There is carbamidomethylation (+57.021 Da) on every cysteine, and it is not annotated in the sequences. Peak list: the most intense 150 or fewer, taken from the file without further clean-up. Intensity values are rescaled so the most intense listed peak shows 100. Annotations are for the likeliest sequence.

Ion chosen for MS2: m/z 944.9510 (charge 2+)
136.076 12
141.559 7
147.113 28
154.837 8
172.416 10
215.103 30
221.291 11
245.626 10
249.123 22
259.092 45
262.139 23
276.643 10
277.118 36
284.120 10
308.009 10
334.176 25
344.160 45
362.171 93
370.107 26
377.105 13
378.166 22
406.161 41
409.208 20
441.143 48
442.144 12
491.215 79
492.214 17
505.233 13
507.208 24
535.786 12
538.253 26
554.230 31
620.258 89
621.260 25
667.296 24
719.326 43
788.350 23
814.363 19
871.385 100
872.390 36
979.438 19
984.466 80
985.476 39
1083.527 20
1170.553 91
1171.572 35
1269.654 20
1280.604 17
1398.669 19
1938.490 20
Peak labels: y1+ (147.113), y2+ (262.139), y3+ (409.208), y4+ (538.253), y5+ (667.296), y6+ (814.363), y7+ (871.385), y8+ (984.466), y9+ (1083.527), y10+ (1170.553), y12+ (1398.669), b2+ (215.103), b3+ (362.171), b4+ (491.215), b5+ (620.258), b6+ (719.326), b3-H2O+ (344.160), b7-H2O+ (788.350), a3+ (334.176), TF internal (249.123), EE internal (259.092), FE internal (277.118), TFE internal (378.166), FEE internal (406.161), FEEV internal (505.233), TFEE internal (507.208), b5+ 13C (621.260), y7+ 13C (872.390), y8+ 13C (985.476)
Ranked matches: {"(ac)-ATFEEVSVLGFEEFDK": "very strong"}
Modifications: acetylation on the N-terminus
Calculated monoisotopic mass: 1887.8778 Da
Bonds covered: 14 of 15
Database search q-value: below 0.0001
Protein: Thioredoxin domain-containing protein 17 (Txndc17, Q9CQM5)
Position in protein: 2-17

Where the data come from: The sample analysed here came from Mus musculus. Enzyme: trypsin. Instrument and fragmentation method: Q Exactive, HCD.